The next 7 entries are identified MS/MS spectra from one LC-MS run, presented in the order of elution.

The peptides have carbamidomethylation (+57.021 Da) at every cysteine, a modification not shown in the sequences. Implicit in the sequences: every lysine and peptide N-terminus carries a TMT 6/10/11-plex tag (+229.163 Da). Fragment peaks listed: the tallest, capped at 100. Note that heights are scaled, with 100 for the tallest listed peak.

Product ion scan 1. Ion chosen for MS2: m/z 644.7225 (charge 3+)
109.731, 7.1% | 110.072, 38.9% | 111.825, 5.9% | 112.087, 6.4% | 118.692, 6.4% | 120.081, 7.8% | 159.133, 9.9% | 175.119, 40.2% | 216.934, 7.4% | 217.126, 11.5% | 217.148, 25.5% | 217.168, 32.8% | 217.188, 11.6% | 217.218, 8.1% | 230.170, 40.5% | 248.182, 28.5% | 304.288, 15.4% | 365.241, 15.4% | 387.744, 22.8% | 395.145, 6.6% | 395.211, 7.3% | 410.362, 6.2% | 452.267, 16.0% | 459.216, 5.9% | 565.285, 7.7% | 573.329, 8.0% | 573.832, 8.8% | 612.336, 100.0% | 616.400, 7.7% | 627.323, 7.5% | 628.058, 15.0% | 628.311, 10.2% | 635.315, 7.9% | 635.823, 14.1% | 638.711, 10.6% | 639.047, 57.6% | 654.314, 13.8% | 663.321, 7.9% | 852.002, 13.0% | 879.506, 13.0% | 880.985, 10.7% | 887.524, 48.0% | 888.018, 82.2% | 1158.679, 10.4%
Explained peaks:
- 639.047: prec-NH3+++
- 230.170: cleaved tag
- 175.119: y1
- 387.744: y4++
- 452.267: y5++
- 1158.679: b6
- 573.832: y7++ isotope
- 573.329: y7++
- 112.087: imm R-NH3
Call: AKEIEEQNKR
Confidence in the match: very likely, 90%
Explained intensity: 25%
Order not fixed by the main ion series: A1-E3, I4-E5, Q7-K9

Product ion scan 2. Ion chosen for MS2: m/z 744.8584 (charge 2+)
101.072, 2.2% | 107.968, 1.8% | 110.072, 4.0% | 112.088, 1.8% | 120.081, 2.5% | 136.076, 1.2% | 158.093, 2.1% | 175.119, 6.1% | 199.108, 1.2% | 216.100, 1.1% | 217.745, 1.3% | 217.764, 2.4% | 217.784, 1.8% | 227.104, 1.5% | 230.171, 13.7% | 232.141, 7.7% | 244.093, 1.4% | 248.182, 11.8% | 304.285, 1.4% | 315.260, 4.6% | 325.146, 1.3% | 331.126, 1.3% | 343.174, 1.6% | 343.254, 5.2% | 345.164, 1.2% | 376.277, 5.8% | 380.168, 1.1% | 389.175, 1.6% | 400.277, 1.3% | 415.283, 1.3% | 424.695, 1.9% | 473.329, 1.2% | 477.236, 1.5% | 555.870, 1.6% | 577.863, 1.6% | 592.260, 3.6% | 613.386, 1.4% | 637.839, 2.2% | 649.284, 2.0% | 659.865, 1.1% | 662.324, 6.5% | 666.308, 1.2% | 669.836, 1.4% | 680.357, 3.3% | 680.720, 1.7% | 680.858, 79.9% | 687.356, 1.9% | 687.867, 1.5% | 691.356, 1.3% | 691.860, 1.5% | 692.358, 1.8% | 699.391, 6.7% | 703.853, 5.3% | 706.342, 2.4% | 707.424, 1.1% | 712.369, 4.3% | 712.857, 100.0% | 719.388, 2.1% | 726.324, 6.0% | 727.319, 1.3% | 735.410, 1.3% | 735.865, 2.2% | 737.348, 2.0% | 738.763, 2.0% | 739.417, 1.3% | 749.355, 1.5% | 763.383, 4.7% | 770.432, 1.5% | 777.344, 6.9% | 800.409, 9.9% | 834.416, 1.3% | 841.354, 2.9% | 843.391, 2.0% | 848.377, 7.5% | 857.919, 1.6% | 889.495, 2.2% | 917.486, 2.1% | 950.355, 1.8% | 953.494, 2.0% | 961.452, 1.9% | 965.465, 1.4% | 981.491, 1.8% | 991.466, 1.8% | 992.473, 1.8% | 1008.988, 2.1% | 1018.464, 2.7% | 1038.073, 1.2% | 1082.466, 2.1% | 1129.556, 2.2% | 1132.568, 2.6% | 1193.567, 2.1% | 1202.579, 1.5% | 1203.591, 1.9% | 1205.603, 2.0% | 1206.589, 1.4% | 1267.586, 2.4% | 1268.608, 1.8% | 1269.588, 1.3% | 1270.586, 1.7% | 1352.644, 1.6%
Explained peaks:
- 712.857: prec-CH4SO++
- 230.171: cleaved tag
- 232.141: y2
- 699.391: b5-CH4SO
- 662.324: y6-CH4SO
- 175.119: y1
- 726.324: y6
- 343.254: b1
- 763.383: b5
- 315.260: a1
- 841.354: y7
- 120.081: imm F
- 1193.567: b9-CH4SO
- 158.093: y1-NH3
- 953.494: a7
- 981.491: b7
- 112.088: imm R-NH3
- 343.174: y3-H2O
- 400.277: b2
- 834.416: b6
Call: LGM[Oxidation]TDAFM[Oxidation]EGR
Confidence in the match: very likely, 90%
Explained intensity: 41%
Order not fixed by the main ion series: M3-T4, M8-E9

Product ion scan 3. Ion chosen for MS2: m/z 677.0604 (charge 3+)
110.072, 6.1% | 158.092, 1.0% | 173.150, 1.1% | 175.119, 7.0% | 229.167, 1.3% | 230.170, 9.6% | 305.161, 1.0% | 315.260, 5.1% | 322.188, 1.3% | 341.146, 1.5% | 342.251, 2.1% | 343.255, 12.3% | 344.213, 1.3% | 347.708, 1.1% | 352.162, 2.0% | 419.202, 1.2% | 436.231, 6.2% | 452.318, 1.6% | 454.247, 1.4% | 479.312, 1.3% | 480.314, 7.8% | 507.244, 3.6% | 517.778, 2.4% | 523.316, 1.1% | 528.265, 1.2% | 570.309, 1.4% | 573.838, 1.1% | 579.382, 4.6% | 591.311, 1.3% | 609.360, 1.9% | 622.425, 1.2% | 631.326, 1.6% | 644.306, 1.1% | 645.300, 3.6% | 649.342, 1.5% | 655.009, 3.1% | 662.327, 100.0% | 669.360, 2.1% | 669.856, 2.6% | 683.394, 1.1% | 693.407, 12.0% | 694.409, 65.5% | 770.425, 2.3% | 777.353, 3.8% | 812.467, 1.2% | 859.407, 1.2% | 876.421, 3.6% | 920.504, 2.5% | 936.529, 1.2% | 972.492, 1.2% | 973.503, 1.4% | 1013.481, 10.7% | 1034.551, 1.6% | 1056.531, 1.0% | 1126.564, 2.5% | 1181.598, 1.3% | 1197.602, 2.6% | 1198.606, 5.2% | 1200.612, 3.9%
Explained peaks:
- 230.170: cleaved tag
- 175.119: y1
- 609.360: b7++
- 812.467: y7
- 573.838: b6++
- 523.316: b5++
- 158.092: y1-NH3
Call: KCQGITAPIEAQVR
Confidence in the match: very likely, 90%
Explained intensity: 7%
Order not fixed by the main ion series: K1-I5, P8-V13
Another precursor seems to contribute: NPEISHM[Oxidation]LNNPDIMR (3+, m/z 676.01): b3 570.309, y5 631.326, b4 683.394, b5 770.425, y7 859.407, y8 972.492

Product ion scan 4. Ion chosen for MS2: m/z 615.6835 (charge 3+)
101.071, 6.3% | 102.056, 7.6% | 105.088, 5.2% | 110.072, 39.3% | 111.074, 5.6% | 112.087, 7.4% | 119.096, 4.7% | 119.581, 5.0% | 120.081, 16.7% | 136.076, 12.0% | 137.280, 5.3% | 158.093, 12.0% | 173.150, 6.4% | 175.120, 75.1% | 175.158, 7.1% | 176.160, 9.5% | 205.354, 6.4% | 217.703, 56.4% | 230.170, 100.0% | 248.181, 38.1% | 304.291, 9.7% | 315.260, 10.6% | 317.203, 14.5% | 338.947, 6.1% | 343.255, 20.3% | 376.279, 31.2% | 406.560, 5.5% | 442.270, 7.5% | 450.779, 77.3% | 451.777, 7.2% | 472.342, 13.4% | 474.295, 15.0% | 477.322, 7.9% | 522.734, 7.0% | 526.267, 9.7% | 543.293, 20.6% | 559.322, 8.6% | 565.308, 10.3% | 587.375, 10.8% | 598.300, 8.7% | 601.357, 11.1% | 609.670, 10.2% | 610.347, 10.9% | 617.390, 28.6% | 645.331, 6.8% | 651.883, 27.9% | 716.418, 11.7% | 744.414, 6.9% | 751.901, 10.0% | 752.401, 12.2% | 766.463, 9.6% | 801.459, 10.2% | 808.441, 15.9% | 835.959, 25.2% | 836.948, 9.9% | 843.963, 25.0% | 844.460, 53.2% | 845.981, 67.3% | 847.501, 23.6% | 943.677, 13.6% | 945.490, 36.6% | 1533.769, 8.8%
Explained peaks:
- 230.170: cleaved tag
- 450.779: y6++
- 175.120: y1
- 945.490: b6
- 651.883: b7++
- 835.959: b11++
- 543.293: y5
- 343.255: b1
- 474.295: b2
- 752.401: y11++ isotope
- 158.093: y1-NH3
- 716.418: b4
- 587.375: b3
- 315.260: a1
- 565.308: y8++
- 609.670: prec-H2O+++
- 751.901: y11++
- 526.267: y5-NH3
- 102.056: imm E
- 442.270: y6-NH3++
- 112.087: imm R-NH3
Call: LMLENDKPAAER
Confidence in the match: near certain, 99%
Explained intensity: 45%
Order not fixed by the main ion series: N5-D6, P8-E11

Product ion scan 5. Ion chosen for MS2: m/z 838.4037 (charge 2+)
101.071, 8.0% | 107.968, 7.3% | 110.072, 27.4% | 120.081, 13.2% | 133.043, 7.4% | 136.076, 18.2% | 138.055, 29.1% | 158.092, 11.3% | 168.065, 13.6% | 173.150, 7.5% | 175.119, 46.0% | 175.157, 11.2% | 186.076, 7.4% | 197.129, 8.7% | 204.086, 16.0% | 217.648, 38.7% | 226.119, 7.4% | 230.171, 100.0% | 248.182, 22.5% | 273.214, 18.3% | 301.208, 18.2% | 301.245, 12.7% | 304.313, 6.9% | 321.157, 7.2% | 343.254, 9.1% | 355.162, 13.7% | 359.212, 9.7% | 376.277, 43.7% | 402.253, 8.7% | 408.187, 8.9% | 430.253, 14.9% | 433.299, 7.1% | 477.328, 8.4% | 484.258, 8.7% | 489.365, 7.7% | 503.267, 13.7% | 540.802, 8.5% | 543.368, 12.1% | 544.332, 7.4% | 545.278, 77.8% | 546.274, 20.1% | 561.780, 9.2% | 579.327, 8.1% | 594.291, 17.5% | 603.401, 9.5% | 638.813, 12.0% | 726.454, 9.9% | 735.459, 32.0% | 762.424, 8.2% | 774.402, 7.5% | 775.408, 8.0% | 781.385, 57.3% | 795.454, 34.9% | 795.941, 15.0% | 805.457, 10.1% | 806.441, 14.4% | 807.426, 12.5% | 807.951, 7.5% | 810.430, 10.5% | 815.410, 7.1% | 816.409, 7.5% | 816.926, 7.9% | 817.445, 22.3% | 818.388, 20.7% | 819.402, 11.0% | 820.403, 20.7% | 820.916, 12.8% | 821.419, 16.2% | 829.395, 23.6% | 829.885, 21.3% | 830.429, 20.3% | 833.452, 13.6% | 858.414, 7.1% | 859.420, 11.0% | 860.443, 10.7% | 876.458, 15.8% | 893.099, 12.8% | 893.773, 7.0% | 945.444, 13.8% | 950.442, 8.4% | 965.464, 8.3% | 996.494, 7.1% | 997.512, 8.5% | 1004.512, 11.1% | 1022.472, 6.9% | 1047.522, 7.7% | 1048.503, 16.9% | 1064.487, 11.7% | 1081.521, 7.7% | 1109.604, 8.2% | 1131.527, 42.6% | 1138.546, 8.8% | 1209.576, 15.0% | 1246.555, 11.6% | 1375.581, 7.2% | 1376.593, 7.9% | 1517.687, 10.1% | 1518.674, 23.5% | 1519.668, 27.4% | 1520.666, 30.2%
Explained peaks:
- 230.171: cleaved tag
- 545.278: b3
- 175.119: y1
- 1131.527: y9
- 829.395: prec-H2O++
- 829.885: prec-NH3++
- 818.388: b5
- 273.214: a1
- 136.076: imm Y
- 301.208: b1
- 430.253: b2
- 945.444: y8
- 120.081: imm F
- 1246.555: y10
- 158.092: y1-NH3
- 408.187: y3-NH3
- 402.253: a2
- 965.464: b6
- 101.071: imm Q
- 1376.593: y11 isotope
- 1375.581: y11
- 321.157: y2-NH3
- 858.414: y7
- 1022.472: b7
Call: AEDWSFGTQSYR
Confidence in the match: near certain, 99%
Explained intensity: 33%
Order not fixed by the main ion series: T8-Y11

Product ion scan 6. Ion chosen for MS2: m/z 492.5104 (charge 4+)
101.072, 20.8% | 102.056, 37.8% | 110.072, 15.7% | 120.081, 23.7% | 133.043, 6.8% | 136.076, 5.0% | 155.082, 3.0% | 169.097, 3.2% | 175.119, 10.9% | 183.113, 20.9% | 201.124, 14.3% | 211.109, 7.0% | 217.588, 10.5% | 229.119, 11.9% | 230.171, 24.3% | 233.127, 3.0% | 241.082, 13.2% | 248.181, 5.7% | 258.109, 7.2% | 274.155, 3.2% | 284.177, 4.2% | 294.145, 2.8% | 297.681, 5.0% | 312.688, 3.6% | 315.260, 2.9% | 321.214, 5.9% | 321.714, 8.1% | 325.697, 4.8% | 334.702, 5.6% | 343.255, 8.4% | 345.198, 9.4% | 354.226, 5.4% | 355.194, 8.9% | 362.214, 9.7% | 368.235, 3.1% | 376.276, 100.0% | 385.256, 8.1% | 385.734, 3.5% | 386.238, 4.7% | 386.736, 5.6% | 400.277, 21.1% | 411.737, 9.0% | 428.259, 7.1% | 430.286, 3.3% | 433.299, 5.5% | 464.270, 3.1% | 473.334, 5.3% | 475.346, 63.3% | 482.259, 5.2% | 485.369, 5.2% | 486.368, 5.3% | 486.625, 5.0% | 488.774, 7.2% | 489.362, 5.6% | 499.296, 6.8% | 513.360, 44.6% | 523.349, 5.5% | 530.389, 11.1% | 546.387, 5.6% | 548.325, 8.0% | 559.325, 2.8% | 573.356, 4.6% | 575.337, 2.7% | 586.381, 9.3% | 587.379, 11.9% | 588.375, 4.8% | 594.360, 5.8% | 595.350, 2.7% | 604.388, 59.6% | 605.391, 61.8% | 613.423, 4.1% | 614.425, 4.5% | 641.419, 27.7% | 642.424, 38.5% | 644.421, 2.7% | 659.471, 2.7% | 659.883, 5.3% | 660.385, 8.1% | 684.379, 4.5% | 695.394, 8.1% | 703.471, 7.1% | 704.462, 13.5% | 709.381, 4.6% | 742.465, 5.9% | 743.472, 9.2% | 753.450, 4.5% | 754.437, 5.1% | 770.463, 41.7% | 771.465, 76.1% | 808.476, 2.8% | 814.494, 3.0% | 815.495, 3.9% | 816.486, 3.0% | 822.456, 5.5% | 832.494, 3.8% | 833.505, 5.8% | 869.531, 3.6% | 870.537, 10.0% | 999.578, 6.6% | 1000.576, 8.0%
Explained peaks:
- 230.171: cleaved tag
- 120.081: imm F
- 101.072: imm Q
- 110.072: imm H
- 175.119: y1
- 345.198: b1
- 411.737: b5++
- 355.194: b4++
- 385.256: y3
- 488.774: b7++
- 133.043: imm C(cam)
- 499.296: y4
- 822.456: b5
- 482.259: b2
- 709.381: b4
- 684.379: y6
- 368.235: y3-NH3
Call: DHINLPGFCGQNPLR
Confidence in the match: very likely, 90%
Explained intensity: 15%
Order not fixed by the main ion series: I3-N4, P6-G7, F8-C9, G10-Q11, P13-L14
Another precursor seems to contribute: IGLQEVEVK (3+, m/z 491.64): y1 376.276, b2 400.277, y2 475.346, b3 513.360, y3 604.388, b4 641.419, b5 770.463, y5 832.494, b6 869.531

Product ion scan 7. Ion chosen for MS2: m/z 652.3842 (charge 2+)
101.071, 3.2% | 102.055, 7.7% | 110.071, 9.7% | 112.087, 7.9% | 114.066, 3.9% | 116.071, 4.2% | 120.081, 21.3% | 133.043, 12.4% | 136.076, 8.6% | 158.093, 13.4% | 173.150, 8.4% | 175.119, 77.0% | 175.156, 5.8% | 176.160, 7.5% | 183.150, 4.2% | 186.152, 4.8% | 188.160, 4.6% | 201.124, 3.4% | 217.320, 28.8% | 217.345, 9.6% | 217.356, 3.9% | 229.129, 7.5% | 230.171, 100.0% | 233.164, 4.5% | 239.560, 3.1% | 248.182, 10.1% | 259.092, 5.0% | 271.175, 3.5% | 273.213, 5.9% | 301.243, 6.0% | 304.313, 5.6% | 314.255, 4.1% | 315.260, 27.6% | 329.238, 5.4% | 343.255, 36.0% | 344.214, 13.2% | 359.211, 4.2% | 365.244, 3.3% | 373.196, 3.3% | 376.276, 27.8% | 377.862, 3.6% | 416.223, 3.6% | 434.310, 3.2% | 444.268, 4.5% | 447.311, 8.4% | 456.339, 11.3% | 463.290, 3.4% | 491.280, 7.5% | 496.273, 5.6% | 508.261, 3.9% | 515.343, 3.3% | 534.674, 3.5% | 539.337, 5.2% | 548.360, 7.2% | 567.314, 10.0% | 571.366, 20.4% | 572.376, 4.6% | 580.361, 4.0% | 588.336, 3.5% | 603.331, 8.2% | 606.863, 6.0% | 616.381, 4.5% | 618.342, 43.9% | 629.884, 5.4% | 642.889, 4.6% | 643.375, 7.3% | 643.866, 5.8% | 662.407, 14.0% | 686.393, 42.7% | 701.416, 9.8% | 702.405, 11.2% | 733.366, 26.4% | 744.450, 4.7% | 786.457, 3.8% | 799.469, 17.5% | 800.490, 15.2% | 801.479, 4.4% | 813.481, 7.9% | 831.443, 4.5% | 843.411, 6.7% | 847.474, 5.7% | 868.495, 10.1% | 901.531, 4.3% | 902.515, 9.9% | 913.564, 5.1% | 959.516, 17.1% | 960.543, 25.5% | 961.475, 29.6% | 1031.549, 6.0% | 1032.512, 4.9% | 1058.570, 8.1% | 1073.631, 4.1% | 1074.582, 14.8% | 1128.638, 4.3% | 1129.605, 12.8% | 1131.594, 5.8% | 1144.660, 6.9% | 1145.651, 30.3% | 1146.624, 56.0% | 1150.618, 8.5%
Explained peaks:
- 230.171: cleaved tag
- 175.119: y1
- 960.543: y8
- 120.081: imm F
- 800.490: b5
- 158.093: y1-NH3
- 344.214: b1
- 701.416: b4
- 813.481: y7
- 112.087: imm R-NH3
- 102.055: imm E
- 491.280: b2
- 643.375: prec-H2O++
- 643.866: prec-NH3++
- 913.564: b6
- 588.336: b3
- 463.290: a2
Call: NFPLVISER
Confidence in the match: near certain, 99%
Explained intensity: 28%
Order not fixed by the main ion series: S7-E8
Another precursor seems to contribute: TASNVEEAFINTAK (3+, m/z 651.70): y1 376.276, y2 447.311, y3 548.360, b4 603.331, y4 662.407, b6 831.443

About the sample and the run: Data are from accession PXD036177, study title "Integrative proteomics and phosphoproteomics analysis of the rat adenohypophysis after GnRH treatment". Source species: Rattus norvegicus. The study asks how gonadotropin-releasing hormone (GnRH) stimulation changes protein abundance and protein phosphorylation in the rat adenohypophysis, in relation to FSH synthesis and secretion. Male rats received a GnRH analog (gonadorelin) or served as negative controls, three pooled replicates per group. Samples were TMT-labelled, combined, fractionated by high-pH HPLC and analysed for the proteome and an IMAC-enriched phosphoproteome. Experimental condition: material: adenohypophysis; multiplexed conditions: negative control and GnRH (gonadorelin) treated. The proteins were cleaved with trypsin. Instrument used: Q Exactive HF. Fragmentation used: HCD.